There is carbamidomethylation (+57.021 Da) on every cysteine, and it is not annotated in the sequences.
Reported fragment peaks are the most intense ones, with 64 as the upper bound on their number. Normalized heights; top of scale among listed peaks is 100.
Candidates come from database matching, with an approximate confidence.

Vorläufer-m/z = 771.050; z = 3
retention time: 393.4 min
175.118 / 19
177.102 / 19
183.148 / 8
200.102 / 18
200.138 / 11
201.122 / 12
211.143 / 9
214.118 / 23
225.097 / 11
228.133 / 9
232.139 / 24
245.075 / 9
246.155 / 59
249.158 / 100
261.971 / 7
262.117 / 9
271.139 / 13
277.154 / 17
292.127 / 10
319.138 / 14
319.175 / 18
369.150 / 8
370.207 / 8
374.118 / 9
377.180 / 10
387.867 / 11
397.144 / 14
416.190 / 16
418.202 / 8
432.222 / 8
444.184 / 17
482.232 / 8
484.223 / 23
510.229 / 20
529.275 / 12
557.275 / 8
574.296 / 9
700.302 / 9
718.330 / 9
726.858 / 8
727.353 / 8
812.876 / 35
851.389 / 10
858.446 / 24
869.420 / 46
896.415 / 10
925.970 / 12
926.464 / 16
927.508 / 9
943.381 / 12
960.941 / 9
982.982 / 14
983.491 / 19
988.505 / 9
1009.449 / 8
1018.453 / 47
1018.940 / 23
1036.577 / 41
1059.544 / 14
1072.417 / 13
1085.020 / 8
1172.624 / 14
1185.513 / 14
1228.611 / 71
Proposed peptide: AAGFNIIGDSHPICPVMLGDAR (0.99)
Theoretical neutral mass: 2310.1249 Da
Explained intensity: 39%
Source protein: 2-amino-3-ketobutyrate coenzyme A ligase, mitochondrial (TRIADDRAFT_19375, B3RKQ9)
Precursor neutral mass: 2310.128 Da
Residues whose order the peaks leave open: G8-D9, S10-H11, P12-C14, P15-L18, G19-D20
Assigned peaks: 175.118 -> y1 +R, 246.155 -> y2 +A, 418.202 -> y4 +GD, 858.446 -> y8, 1228.611 -> y11 +PIC, 726.858 -> y13 2+ +SH, 812.876 -> y15 2+ +GD, 869.420 -> y16 2+ +I, 925.970 -> y17 2+ +I, 982.982 -> y18 2+ +N, 1085.020 -> y20 2+ +GF, 200.102 -> b3 +AAG, 574.296 -> b6 +FNI, 444.184 -> b5-NH3, 557.275 -> b6-NH3, 319.138 -> internal-GFN, 397.144 -> internal-GDSH, 432.222 -> internal-GFNI, 727.353 -> y13 2+ M+1, 926.464 -> y17 2+ M+1, 983.491 -> y18 2+ M+1
Probable co-eluting peptide: YIDEEVQHLLEGADTDHDGR/3 at m/z 771.35, with 232.139 -> y2, 277.154 -> b2, 484.223 -> y4, 700.302 -> y6, 943.381 -> y9, 1072.417 -> y10, 1185.513 -> y11

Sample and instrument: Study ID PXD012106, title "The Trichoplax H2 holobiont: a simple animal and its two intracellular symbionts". Sample: Trichoplax sp. H2. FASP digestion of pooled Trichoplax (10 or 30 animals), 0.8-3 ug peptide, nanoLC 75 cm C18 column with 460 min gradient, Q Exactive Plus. Proteolytic enzyme: trypsin. Fragmentation used: HCD.